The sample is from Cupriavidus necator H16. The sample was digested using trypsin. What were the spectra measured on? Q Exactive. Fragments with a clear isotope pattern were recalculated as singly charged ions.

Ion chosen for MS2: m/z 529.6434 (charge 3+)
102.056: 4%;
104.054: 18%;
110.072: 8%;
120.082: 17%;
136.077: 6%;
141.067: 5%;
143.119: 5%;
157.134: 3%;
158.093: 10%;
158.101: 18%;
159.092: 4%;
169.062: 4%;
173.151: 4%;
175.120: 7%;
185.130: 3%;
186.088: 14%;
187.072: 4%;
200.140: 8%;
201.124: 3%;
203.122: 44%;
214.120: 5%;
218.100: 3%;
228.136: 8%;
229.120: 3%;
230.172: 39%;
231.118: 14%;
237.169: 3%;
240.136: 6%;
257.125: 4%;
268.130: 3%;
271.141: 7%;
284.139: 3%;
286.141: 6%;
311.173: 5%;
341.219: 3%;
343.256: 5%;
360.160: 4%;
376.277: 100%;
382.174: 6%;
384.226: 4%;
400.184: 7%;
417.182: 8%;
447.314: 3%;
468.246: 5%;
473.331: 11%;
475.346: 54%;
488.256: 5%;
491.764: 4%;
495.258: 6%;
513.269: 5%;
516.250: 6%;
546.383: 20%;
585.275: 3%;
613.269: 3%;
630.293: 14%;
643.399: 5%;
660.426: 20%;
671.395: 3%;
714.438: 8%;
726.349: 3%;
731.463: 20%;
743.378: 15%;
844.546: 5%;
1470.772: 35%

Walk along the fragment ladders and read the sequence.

Neutral precursor mass: 1585.908 Da, from m/z 529.6434 at charge 3+.

y-ion series, C-terminus onward, starting at 19.018 (water plus a proton):
y1 376.277: +357.259 = K(+229.16)
y2 475.346: +99.069 = V
y3 546.383: +71.037 = A
y4 660.426: +114.043 = N
y5 731.463: +71.037 = A
y6 844.546: +113.083 = L/I
Final y -> MH+: 742.37 = a gap, left open

Beginning at a proton (1.007), read the b ions from the N-terminus:
b2 231.118: +230.111 = a gap consistent with M + V
b3 360.160: +129.042 = E
b4 417.182: +57.022 = G
b5 516.250: +99.068 = V
b6 630.293: +114.043 = N
b7 743.378: +113.085 = L/I

Combined: <230.111>EGVNLLANAVK[+229.1629]. These steps give only the mass of each gap. Mass does not tell L from I, so L stands for either.

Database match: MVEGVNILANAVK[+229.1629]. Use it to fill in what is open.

MV weighs 230.109, for the gap of 230.111.
Its calculated mass is 1585.906 Da, and the precursor gives 1585.908.

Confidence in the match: 0.99
Matched peaks:
  376.277 y1
  475.346 y2
  203.122 a2
  230.172 whole tag
  660.426 y4
  731.463 y5
  546.383 y3
  104.054 imm M
  743.378 b7
  186.088 AN internal
  231.118 b2
  630.293 b6
  158.093 AN-CO internal
  714.438 y5-NH3
  417.182 b4
  228.136 NI internal
  200.140 NI-CO internal
  400.184 EGVN internal
  271.141 GVN internal
  286.141 VEG internal
  516.250 b5
  643.399 y4-NH3
  488.256 a5
  844.546 y6
  214.120 VN internal
  257.125 ANA internal
  102.056 imm E
  169.062 EG-H2O internal
  384.226 GVNI internal
  360.160 b3
  187.072 EG internal
  185.130 LA internal
  229.120 VE internal
  613.269 b6-NH3
  341.219 NIL internal
  268.130 VEG-H2O internal
  726.349 b7-NH3
  157.134 LA-CO internal
  201.124 VE-CO internal